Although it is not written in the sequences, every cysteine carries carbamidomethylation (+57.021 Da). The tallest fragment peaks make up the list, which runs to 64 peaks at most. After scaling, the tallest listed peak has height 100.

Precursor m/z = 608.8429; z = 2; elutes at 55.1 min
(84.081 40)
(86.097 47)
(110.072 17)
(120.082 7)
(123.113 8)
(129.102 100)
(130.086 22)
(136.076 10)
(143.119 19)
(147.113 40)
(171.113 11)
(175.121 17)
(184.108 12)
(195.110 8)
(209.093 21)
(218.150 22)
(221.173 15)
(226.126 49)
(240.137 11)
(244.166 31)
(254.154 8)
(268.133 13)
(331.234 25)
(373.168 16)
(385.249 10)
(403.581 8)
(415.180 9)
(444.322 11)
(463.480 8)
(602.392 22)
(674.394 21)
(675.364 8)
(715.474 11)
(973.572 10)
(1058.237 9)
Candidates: {"DKEEIGTILAK": 0.99}
Calculated monoisotopic mass: 1215.6711 Da
Precursor error: +0.1 ppm
Matched intensity: 54%
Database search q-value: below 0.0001
From protein: NADP-dependent glyceraldehyde-3-phosphate dehydrogenase (gapN, A0A0H2UQ00)
Position in protein: 77-87
Residues the ladder does not order: D1-K2, G6-T7
Ions assigned:
84.081: imm(K-NH3)
86.097: imm(L/I)
129.102: y1-H2O
130.086: y1-NH3
147.113: y1
218.150: y2
331.234: y3
373.168: b3
385.249: int IGTI
444.322: y4
602.392: y6
715.474: y7
973.572: y9

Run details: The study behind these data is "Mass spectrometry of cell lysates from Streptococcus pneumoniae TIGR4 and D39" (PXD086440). The study's record names Streptococcus pneumoniae TIGR4 and Streptococcus pneumoniae D39. Recorded for this sample: strain: TIGR4; genotype: wild type; material: cell lysate; extract: size-exclusion fractions 4-5, >10 kDa, SDS-PAGE band. The digestion used trypsin. Tandem mass spectra were obtained on Q Exactive HF.